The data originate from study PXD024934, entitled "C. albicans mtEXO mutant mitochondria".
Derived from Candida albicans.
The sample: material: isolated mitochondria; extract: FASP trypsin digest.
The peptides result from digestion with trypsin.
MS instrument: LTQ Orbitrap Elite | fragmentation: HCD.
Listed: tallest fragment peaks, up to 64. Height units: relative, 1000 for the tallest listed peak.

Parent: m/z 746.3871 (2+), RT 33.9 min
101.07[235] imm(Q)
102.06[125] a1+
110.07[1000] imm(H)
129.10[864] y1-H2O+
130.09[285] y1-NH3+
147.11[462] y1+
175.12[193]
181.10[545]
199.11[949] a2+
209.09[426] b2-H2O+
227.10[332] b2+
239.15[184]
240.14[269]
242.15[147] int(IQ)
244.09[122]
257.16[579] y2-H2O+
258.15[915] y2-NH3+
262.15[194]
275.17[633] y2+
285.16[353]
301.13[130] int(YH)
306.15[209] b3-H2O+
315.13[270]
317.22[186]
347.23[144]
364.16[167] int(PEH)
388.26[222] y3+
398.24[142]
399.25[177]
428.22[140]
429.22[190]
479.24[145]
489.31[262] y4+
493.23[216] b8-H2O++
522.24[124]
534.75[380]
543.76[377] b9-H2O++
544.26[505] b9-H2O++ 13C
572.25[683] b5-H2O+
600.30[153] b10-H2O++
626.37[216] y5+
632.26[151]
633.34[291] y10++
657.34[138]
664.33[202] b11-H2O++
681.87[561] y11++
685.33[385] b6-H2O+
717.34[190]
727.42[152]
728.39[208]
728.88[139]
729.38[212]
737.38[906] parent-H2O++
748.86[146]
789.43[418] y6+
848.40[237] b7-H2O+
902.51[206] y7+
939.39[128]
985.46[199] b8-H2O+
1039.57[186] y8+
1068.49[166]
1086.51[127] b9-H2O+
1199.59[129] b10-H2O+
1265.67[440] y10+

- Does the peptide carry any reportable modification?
  No modification to report.

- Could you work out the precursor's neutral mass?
  That works out to 1490.760 Da: (m/z − 1.00728) × 2.

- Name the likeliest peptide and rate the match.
  - EPPEHIYHTIQK, probability 99%

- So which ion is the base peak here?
  The identity of the m/z 110.07 peak is imm(H): the immonium ion of histidine.